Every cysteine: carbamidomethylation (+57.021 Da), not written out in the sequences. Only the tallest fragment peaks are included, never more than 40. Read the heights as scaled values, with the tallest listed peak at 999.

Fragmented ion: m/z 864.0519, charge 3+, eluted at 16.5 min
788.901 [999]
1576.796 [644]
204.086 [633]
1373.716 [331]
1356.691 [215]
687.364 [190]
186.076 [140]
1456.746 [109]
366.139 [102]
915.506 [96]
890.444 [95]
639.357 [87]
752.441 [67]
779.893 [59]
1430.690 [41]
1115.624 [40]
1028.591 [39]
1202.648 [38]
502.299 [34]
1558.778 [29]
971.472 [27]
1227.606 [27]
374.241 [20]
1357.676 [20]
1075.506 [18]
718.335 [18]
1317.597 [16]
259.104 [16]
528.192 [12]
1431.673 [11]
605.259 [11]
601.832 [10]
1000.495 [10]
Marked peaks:
- 374.241: y3 +NIK
- 502.299: y4 +Q
- 639.357: y5 +H
- 752.441: y6 +L
- 915.506: y7 +Y
- 1028.591: y8 +L
- 1115.624: y9 +S
- 1202.648: y10 +S
- 601.832: y10²⁺
- 259.104: b3 +GNS
- 1000.495: b9
- 1227.606: b11 +NI
- 605.259: b6-NH3
- 718.335: b7-NH3
- 186.076: HexNAc-H2O
- 204.086: HexNAc
- 366.139: HexHexNAc
- 528.192: Hex2HexNAc
- 687.364: Y0²⁺
- 788.901: Y1²⁺
- 890.444: Y2²⁺
- 971.472: Y3²⁺
- 1373.716: Y0
- 1576.796: Y1
Call: GN[+1216.4229]SSLYLHQNIK (90%)
Modifications: an N-glycan of composition HexNAc2Hex5 on N2; Mass error: +0.4 ppm; Share of listed intensity explained: 88%; Neutral mass: 2589.134 Da; Order taken from the database: G1-N2, N10-I11

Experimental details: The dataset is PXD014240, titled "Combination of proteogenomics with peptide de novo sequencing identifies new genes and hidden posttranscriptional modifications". Taxonomy: Sordaria macrospora. Protein cleavage by trypsin.